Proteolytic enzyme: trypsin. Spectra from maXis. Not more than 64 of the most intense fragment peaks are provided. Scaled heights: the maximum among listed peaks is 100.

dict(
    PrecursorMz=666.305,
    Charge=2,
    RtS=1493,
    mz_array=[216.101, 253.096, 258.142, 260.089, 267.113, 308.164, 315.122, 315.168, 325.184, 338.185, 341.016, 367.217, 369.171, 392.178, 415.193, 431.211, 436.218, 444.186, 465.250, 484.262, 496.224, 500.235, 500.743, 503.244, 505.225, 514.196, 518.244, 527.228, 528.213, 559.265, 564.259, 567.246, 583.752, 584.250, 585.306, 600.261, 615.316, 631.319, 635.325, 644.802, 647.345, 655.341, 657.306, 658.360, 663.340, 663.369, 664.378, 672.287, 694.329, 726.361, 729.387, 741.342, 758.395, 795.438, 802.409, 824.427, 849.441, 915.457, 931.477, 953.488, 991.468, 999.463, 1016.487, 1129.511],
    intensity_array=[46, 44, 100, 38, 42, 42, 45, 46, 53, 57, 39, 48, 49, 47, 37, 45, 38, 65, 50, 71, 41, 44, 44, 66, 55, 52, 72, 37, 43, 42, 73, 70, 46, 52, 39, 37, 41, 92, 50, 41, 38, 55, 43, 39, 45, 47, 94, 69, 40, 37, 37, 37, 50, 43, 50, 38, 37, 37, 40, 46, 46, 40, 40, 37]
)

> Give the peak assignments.
431.211 y3 +HM[+15.9949]K
518.244 y4 +S
631.319 y5 +I
1016.487 y8 +QEQ
444.186 b3 +WEQ
500.235 y4-H2O
824.427 y7-CH4SO
999.463 y8-NH3
564.259 y9-H2O^2
584.250 b9-H2O^2
657.306 p-H2O^2

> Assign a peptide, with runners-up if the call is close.
WEQEQISHM[+15.9949]K
ID confidence: 0.98